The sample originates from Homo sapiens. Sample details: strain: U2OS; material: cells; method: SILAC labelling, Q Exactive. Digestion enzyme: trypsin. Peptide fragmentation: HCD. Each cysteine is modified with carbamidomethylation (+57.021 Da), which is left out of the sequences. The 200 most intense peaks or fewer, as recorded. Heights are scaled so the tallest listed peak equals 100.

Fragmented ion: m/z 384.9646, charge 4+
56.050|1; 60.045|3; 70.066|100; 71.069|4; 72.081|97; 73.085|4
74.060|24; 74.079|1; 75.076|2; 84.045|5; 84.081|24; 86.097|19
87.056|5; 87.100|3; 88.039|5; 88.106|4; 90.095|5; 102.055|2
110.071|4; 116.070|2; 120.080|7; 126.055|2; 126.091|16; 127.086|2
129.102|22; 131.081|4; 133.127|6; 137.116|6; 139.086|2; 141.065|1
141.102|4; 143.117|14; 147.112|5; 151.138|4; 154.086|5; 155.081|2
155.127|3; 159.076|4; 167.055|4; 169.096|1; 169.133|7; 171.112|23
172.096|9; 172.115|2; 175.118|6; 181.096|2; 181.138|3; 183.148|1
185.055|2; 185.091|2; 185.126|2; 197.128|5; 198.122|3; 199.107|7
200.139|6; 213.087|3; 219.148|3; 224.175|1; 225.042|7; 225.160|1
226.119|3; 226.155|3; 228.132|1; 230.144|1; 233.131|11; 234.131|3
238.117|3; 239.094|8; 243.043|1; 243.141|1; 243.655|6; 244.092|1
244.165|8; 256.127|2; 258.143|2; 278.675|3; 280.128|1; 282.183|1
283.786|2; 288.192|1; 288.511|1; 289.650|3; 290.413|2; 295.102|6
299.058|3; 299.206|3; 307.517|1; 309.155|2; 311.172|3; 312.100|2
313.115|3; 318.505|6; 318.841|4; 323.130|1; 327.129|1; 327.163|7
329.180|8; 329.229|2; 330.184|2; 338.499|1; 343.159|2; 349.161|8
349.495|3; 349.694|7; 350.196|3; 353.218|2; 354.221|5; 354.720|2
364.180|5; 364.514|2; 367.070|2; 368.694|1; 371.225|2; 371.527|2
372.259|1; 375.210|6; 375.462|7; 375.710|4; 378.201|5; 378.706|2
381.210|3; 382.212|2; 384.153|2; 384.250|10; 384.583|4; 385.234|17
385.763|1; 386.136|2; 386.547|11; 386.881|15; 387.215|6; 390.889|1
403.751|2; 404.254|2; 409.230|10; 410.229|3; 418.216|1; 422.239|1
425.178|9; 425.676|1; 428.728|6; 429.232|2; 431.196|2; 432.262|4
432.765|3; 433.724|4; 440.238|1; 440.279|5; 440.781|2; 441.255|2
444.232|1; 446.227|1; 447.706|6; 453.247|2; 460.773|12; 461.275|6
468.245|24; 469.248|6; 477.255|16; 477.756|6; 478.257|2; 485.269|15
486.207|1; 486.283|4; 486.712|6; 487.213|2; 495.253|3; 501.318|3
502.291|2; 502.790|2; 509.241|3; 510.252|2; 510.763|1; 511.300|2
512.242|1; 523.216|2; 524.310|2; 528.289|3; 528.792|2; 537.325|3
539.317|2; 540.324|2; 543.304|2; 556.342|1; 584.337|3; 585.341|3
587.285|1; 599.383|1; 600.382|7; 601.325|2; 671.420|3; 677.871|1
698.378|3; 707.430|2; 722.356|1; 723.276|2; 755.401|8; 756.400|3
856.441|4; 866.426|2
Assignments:
immonium P: 70.066
immonium P isotope: 71.069
immonium V: 72.081
immonium V isotope: 73.085
y1++: 74.060
immonium E-H2O: 84.045
immonium K-NH3: 84.081
immonium L/I: 86.097
immonium N: 87.056
immonium L/I isotope: 87.100
immonium E: 102.055
internal GP-CO: 127.086
y1-H2O: 129.102
internal TG-CO: 131.081
internal TG-H2O: 141.065
y1: 147.112
internal GP: 155.081
internal TG: 159.076
internal VP-CO: 169.133
internal PT-CO: 171.112
internal PT-CO isotope: 172.115
internal PT-H2O: 181.096
internal PN[Deamidated]-CO: 185.091
internal VP: 197.128
internal PT: 199.107
internal PN[Deamidated]: 213.087
b2-H2O: 224.175
b2-NH3: 225.160
y2-H2O: 226.155
b4-H2O++: 234.131
internal PTG-H2O: 238.117
b4++: 243.141
y4++: 243.655
internal EN: 244.092
y2: 244.165
internal PTG: 256.127
internal NVP: 311.172
y9+++: 318.505
y9+++ isotope: 318.841
internal PN[Deamidated]N: 327.129
internal ENV: 343.159
y6++: 349.694
y6++ isotope: 350.196
b3-H2O: 353.218
b3: 371.225
y3: 372.259
y7++: 378.201
y7++ isotope: 378.706
internal GPN[Deamidated]N: 384.153
y8++: 428.728
y8++ isotope: 429.232
b4-NH3: 468.245
b4-NH3 isotope: 469.248
y9++: 477.255
y9++ isotope: 477.756
y9++ 2nd isotope: 478.257
b4: 485.269
a5: 556.342
b5: 584.337
b5 isotope: 585.341
y5: 601.325
y6: 698.378
y7: 755.401
y7 isotope: 756.400
y8: 856.441
Leading candidate: KIENVPTGPN[Deamidated]NKPK
Assignment confidence: 80%
Runners-up: KIENVPTGPNN[Deamidated]KPK, 20%
Positional isomers that this scan does not fully resolve.
Protein match: Peptidyl-prolyl cis-trans isomerase H (PPIH, O43447)
Residues: 153-166
Organism: Homo sapiens
Measured neutral mass: 1535.829 Da